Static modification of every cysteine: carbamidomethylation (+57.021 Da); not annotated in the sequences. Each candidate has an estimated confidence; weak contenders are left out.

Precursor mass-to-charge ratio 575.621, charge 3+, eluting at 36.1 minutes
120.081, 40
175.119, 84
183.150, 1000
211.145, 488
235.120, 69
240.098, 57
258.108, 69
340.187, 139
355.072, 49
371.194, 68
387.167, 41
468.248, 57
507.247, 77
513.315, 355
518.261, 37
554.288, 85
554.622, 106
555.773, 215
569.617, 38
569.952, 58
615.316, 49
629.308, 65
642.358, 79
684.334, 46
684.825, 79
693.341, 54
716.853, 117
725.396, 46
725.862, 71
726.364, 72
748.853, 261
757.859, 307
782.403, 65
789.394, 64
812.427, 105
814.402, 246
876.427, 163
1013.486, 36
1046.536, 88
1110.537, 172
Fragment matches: y1 at 175.12 | y4 at 513.32 | y5 at 642.36 | y6 at 789.39 | y7 at 876.43 | y8 at 1013.49 | y8^2 at 507.25 | y9 at 1110.54 | y9^2 at 555.77 | y10^2 at 629.31 | y11^2 at 693.34 | y12^2 at 757.86 | y13^2 at 814.40 | b2 at 211.15 | b3 at 340.19 | b4 at 468.25 | b5 at 615.32 | y6-CH4SO at 725.40 | y7-CH4SO at 812.43 | y9-CH4SO at 1046.54 | y11-H2O^2 at 684.33 | y11-NH3^2 at 684.83 | y12-CH4SO^2 at 725.86 | y12-H2O^2 at 748.85 | y13-CH4SO^2 at 782.40 | a2 at 183.15 | precursor-CH4SO^3 at 554.29 | precursor-H2O^3 at 569.62 | internal PH at 235.12 | internal EQ-H2O at 240.10 | internal EQ at 258.11 | internal LEQ at 371.19 | internal LEQF at 518.26 | imm F at 120.08 | precursor-CH4SO^3 iso1 at 554.62 | precursor-H2O^3 iso1 at 569.95 | y12-CH4SO^2 iso1 at 726.36
Sequence: PLEQFPHSM[Oxidation]EPQLR
Certainty: confident, 99%
Formula: C76H117N21O23S
Monoisotopic mass: 1723.8352 Da
Matched intensity: 96%

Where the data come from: Taxonomy: Homo sapiens. The data were collected using HCD fragmentation.